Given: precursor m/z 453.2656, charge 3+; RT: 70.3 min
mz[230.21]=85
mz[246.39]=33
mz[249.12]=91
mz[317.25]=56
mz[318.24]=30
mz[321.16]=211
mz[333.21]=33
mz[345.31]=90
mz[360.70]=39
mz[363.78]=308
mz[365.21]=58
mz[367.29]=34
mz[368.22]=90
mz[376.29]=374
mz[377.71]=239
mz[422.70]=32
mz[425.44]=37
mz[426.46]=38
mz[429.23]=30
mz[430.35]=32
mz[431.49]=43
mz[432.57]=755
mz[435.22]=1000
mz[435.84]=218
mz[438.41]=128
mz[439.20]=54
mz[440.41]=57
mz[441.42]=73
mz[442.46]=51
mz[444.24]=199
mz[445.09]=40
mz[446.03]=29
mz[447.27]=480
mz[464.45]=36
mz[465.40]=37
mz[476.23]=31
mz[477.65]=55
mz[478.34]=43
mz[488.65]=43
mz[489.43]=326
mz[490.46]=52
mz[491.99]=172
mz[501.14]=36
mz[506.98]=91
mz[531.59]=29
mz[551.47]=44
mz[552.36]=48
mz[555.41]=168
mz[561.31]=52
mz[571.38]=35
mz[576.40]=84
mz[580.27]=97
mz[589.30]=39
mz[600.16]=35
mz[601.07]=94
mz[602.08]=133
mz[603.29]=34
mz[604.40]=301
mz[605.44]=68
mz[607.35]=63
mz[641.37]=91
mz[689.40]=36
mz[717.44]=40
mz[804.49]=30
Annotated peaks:
376.29 y1 +K(tmt)
641.37 y3 +HQ
321.16 y3++
377.71 y4++ +L
435.22 y5++ +D
317.25 b1 +(tmt)-S
489.43 b3 +TA
604.40 b4 +D
717.44 b5 +L
491.99 b7++ +HQ
447.27 parent-H2O+++
490.46 b3 isotope
605.44 b4 isotope
Match: (tmt)-STADLHQK(tmt)
Assignment confidence: fairly confident
Elemental formula: C53[13C]8H102N14[15N]2O18
Calculated monoisotopic mass: 1356.7767 Da
Error: -1.3 ppm
Backbone bonds with an ion: 5 of 7
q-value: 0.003
Source protein: Nostrin (NOSTRIN, Q8IVI9)
Organism: Homo sapiens
Neutral mass: 1356.775 Da
Stretches of unproven order: T2-A3, H6-Q7

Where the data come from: Sampled organism(s): Homo sapiens. Proteins were proteolysed with trypsin. Fragment spectra were generated by CID and measured on Orbitrap Fusion Lumos. Fragment m/z values are accurate only to about 0.5.